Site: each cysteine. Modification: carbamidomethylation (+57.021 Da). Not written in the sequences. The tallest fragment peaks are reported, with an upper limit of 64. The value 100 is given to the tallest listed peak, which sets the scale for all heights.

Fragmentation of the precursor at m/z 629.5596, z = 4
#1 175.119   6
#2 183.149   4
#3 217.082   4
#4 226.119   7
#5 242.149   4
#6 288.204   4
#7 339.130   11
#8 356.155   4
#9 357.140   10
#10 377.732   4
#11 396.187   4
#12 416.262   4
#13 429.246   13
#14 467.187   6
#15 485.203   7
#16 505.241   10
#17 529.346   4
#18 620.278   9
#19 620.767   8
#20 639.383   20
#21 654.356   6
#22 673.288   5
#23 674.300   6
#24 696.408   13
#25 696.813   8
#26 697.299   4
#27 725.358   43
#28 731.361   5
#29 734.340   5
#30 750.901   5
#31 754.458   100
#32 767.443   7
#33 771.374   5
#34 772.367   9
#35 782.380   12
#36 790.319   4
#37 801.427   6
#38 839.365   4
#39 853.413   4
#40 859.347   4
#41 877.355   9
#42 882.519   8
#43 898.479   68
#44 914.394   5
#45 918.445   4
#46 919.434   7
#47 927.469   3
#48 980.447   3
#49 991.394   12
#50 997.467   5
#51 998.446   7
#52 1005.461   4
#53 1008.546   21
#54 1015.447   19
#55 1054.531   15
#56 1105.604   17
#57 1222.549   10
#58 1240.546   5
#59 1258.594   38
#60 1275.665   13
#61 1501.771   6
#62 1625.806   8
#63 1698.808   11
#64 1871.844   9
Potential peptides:
  GDRGETGPSGTPGAP[+15.9949]GPP[+15.9949]GAAGPIGPAGK, toss-up, 40%
Observed mass: 2514.209 Da
Assigned peaks: 226.119 = PGA internal | 396.187 = PGAP[+15.9949]G internal | 429.246 = y5 | 639.383 = y7 | 673.288 = b7 | 696.408 = y8 | 696.813 = b16-H2O 2+ | 697.299 = b16-NH3 2+ | 750.901 = y18 2+ | 767.443 = y9 | 801.427 = y19 2+ | 839.365 = b19 2+ | 914.394 = b10 | 1008.546 = y12 | 1015.447 = b11 | 1105.604 = y13 | 1222.549 = b14-H2O | 1240.546 = b14 | 1275.665 = y15

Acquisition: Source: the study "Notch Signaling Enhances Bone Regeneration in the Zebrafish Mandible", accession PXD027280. Species of origin: Danio rerio. Recorded for this sample: material: regenerating mandible tissue. Digestion was done with trypsin. The mass spectrometer was Q Exactive HF. Fragments with a clear isotope pattern were recalculated as singly charged ions.